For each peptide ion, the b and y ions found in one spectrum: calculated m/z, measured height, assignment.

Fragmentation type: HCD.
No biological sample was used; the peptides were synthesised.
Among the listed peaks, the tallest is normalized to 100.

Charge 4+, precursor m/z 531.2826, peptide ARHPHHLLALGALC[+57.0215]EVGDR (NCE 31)
m=175.119 i=17.0 (y1)
m=228.146 i=2.0 (b2)
m=290.146 i=2.0 (y2)
m=347.167 i=41.0 (y3)
m=365.204 i=4.0 (b3)
m=368.158 i=13.0 (y6++)
m=368.691 i=12.0 (b6++)
m=401.900 i=3.0 (b11+++)
m=424.700 i=3.0 (y7++)
m=425.233 i=24.0 (b7++)
m=446.236 i=43.0 (y4)
m=481.775 i=34.0 (b8++)
m=517.294 i=49.0 (b9++)
m=573.836 i=20.0 (b10++)
m=575.278 i=48.0 (y5)
m=599.316 i=8.0 (b5)
m=602.346 i=100.0 (b11++)
m=637.865 i=87.0 (b12++)
m=694.407 i=14.0 (b13++)
m=735.309 i=54.0 (y6)
m=774.422 i=3.0 (b14++)
m=838.944 i=6.0 (b15++)
m=848.393 i=5.0 (y7)
m=849.459 i=4.0 (b7)
m=962.543 i=2.0 (b8)

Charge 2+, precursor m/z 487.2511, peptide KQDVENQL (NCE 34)
m=132.102 i=66.0 (y1)
m=257.161 i=18.0 (b2)
m=260.160 i=13.0 (y2)
m=300.653 i=19.0 (b5++)
m=357.674 i=31.0 (b6++)
m=372.188 i=32.0 (b3)
m=374.203 i=4.0 (y3)
m=421.704 i=13.0 (b7++)
m=471.256 i=100.0 (b4)
m=600.299 i=89.0 (b5)
m=714.342 i=41.0 (b6)
m=842.400 i=20.0 (b7)

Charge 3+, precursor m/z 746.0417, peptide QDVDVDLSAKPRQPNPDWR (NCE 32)
m=175.119 i=12.0 (y1)
m=244.093 i=17.0 (b2)
m=343.161 i=8.0 (b3)
m=344.164 i=4.0 (y5++)
m=361.198 i=100.0 (y2)
m=458.188 i=3.0 (b4)
m=583.297 i=14.0 (y9++)
m=647.344 i=5.0 (y10++)
m=682.863 i=10.0 (y11++)
m=726.379 i=26.0 (y12++)
m=726.876 i=19.0 (b13++)
m=782.921 i=39.0 (y13++)
m=784.374 i=4.0 (y6)
m=840.434 i=47.0 (y14++)
m=889.968 i=34.0 (y15++)
m=912.432 i=4.0 (y7)
m=938.463 i=4.0 (b17++)
m=947.482 i=48.0 (y16++)
m=997.016 i=32.0 (y17++)
m=1054.530 i=11.0 (y18++)

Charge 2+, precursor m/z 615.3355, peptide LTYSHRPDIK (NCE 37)
m=147.113 i=69.0 (y1)
m=215.139 i=37.0 (b2)
m=260.197 i=99.0 (y2)
m=383.222 i=11.0 (y6++)
m=426.738 i=18.0 (y7++)
m=465.234 i=3.0 (b4)
m=472.277 i=26.0 (y4)
m=485.741 i=28.0 (b8++)
m=508.270 i=30.0 (y8++)
m=542.283 i=3.0 (b9++)
m=558.793 i=31.0 (y9++)
m=628.378 i=29.0 (y5)
m=758.394 i=14.0 (b6)
m=765.437 i=45.0 (y6)
m=852.469 i=100.0 (y7)
m=970.474 i=90.0 (b8)
m=1015.532 i=88.0 (y8)
m=1083.558 i=5.0 (b9)
m=1116.580 i=26.0 (y9)

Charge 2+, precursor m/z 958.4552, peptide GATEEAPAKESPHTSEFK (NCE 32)
m=129.066 i=1.0 (b2)
m=147.113 i=3.0 (y1)
m=230.114 i=11.0 (b3)
m=294.181 i=17.0 (y2)
m=359.156 i=6.0 (b4)
m=423.224 i=4.0 (y3)
m=488.199 i=13.0 (b5)
m=510.256 i=15.0 (y4)
m=531.249 i=6.0 (y9++)
m=559.236 i=14.0 (b6)
m=595.296 i=5.0 (y10++)
m=611.304 i=16.0 (y5)
m=630.815 i=2.0 (y11++)
m=653.307 i=4.0 (b13++)
m=656.289 i=2.0 (b7)
m=679.341 i=33.0 (y12++)
m=703.831 i=5.0 (b14++)
m=714.859 i=28.0 (y13++)
m=727.326 i=2.0 (b8)
m=748.362 i=9.0 (y6)
m=779.381 i=6.0 (y14++)
m=811.868 i=13.0 (b16++)
m=843.902 i=7.0 (y15++)
m=845.415 i=28.0 (y7)
m=885.402 i=10.0 (b17++)
m=894.426 i=15.0 (y16++)
m=929.945 i=1.0 (y17++)
m=932.447 i=20.0 (y8)
m=984.463 i=8.0 (b10)
m=1061.490 i=18.0 (y9)
m=1071.495 i=8.0 (b11)
m=1189.585 i=12.0 (y10)
m=1260.622 i=11.0 (y11)
m=1305.607 i=4.0 (b13)
m=1357.675 i=100.0 (y12)
m=1406.655 i=3.0 (b14)
m=1428.712 i=18.0 (y13)
m=1493.687 i=1.0 (b15)
m=1557.754 i=6.0 (y14)
m=1622.729 i=3.0 (b16)

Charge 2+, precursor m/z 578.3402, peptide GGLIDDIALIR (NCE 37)
m=115.050 i=2.0 (b2)
m=175.119 i=31.0 (y1)
m=228.134 i=66.0 (b3)
m=288.203 i=11.0 (y2)
m=341.218 i=3.0 (b4)
m=401.287 i=12.0 (y3)
m=472.324 i=34.0 (y4)
m=585.408 i=58.0 (y5)
m=700.435 i=42.0 (y6)
m=815.462 i=100.0 (y7)
m=928.546 i=31.0 (y8)

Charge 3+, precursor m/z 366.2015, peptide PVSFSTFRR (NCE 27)
m=175.119 i=7.0 (y1)
m=197.128 i=4.0 (b2)
m=333.688 i=2.0 (y5++)
m=407.222 i=6.0 (y6++)
m=450.738 i=100.0 (y7++)
m=500.272 i=70.0 (y8++)
m=666.368 i=2.0 (y5)

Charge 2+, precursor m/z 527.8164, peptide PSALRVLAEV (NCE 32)
m=118.086 i=21.0 (y1)
m=185.092 i=18.0 (b2)
m=247.129 i=5.0 (y2)
m=256.129 i=7.0 (b3)
m=263.161 i=4.0 (b5++)
m=312.695 i=8.0 (b6++)
m=318.166 i=3.0 (y3)
m=369.237 i=21.0 (b7++)
m=404.756 i=26.0 (b8++)
m=469.277 i=37.0 (b9++)
m=525.314 i=9.0 (b5)
m=624.383 i=13.0 (b6)
m=686.420 i=10.0 (y6)
m=737.467 i=31.0 (b7)
m=799.504 i=15.0 (y7)
m=808.504 i=52.0 (b8)
m=870.541 i=50.0 (y8)
m=937.547 i=48.0 (b9)
m=957.573 i=100.0 (y9)

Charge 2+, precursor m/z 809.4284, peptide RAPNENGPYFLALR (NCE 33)
m=175.119 i=100.0 (y1)
m=228.146 i=23.0 (b2)
m=359.240 i=5.0 (y3)
m=439.241 i=5.0 (b4)
m=472.324 i=6.0 (y4)
m=500.236 i=18.0 (b9++)
m=568.284 i=26.0 (b5)
m=573.770 i=19.0 (b10++)
m=630.312 i=15.0 (b11++)
m=665.831 i=5.0 (b12++)
m=682.327 i=5.0 (b6)
m=695.859 i=20.0 (y12++)
m=739.348 i=21.0 (b7)
m=879.509 i=5.0 (y7)
m=936.530 i=35.0 (y8)
m=999.464 i=31.0 (b9)
m=1050.573 i=57.0 (y9)
m=1146.533 i=27.0 (b10)
m=1259.617 i=16.0 (b11)
m=1293.659 i=6.0 (y11)
m=1330.654 i=30.0 (b12)
m=1390.711 i=47.0 (y12)
m=1443.738 i=25.0 (b13)
m=1461.749 i=25.0 (y13)

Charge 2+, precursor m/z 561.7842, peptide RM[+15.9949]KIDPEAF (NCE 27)
m=166.086 i=27.0 (y1)
m=237.123 i=18.0 (y2)
m=304.144 i=2.0 (b2)
m=330.679 i=5.0 (b5++)
m=366.166 i=2.0 (y3)
m=379.205 i=3.0 (b6++)
m=432.239 i=2.0 (b3)
m=443.726 i=66.0 (b7++)
m=463.219 i=46.0 (y4)
m=479.245 i=100.0 (b8++)
m=545.323 i=9.0 (b4)
m=578.246 i=3.0 (y5)
m=660.350 i=68.0 (b5)
m=757.403 i=2.0 (b6)
m=886.445 i=10.0 (b7)
m=957.482 i=6.0 (b8)

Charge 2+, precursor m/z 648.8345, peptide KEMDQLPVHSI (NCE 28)
m=110.071 i=78.0 (Imm-H)
m=132.102 i=2.0 (y1)
m=219.134 i=15.0 (y2)
m=258.145 i=9.0 (b2)
m=356.193 i=74.0 (y3)
m=373.181 i=2.0 (b6++)
m=389.185 i=10.0 (b3)
m=421.707 i=5.0 (b7++)
m=455.261 i=6.0 (y4)
m=504.212 i=29.0 (b4)
m=539.771 i=100.0 (b9++)
m=552.314 i=80.0 (y5)
m=583.287 i=61.0 (b10++)
m=632.271 i=7.0 (b5)
m=665.398 i=16.0 (y6)
m=745.355 i=44.0 (b6)
m=793.457 i=10.0 (y7)
m=842.408 i=4.0 (b7)
m=908.484 i=13.0 (y8)
m=941.476 i=72.0 (b8)
m=1039.524 i=23.0 (y9)
m=1078.535 i=7.0 (b9)
m=1168.567 i=16.0 (y10)